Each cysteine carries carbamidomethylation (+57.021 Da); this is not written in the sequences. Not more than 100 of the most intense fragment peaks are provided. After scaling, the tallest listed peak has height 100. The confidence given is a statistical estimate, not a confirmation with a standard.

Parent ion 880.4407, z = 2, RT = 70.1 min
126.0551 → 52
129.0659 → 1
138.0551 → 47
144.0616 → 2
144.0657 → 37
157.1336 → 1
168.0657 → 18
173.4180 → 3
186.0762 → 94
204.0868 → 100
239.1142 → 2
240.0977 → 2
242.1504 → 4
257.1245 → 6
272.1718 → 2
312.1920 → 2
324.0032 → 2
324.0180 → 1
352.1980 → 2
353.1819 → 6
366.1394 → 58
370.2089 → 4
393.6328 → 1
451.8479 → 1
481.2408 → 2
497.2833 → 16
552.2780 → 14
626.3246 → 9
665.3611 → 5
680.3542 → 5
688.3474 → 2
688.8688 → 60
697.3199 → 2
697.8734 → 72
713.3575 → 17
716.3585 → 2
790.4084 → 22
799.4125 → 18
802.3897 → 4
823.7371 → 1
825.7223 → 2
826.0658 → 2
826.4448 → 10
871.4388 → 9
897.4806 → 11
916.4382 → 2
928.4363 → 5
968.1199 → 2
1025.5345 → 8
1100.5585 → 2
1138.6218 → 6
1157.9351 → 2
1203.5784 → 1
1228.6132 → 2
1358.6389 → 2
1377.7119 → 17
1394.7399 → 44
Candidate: QQLQALS[Glycan:O-HexNAc1Hex1]EPQPR 90%
Theoretical neutral mass: 1758.8636 Da; Precursor error: +1.9 ppm; Matched intensity: 74%; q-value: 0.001; Order taken from the database: P9-Q10, P11-R12
Ions assigned:
138.0551,ox HexNAc fragment
144.0657,ox HexNAc fragment
168.0657,ox HexNAc-2H2O
186.0762,ox HexNAc-H2O
204.0868,ox HexNAc
239.1142,b2-H2O
240.0977,b2-NH3
242.1504,int. QL
257.1245,b2
272.1718,y2
352.1980,b3-H2O
353.1819,b3-NH3
366.1394,ox HexHexNAc
370.2089,b3
481.2408,b4-NH3
497.2833,y4
552.2780,b5-NH3
626.3246,y5
665.3611,b6-NH3
697.8734,Y0++
713.3575,y6
799.4125,Y1++
826.4448,y7
897.4806,y8
1025.5345,y9
1138.6218,y10
1394.7399,Y0

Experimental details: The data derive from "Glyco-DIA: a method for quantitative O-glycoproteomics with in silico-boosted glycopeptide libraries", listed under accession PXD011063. Taxonomy: Homo sapiens. Conditions of this sample: material: serum; depletion: top 12 abundant proteins depleted; extract: Jacalin lectin enrichment (T/Tn glycopeptides), high-pH fractionated. Enzyme used for proteolysis: trypsin. Run on Orbitrap Fusion, fragmented with HCD.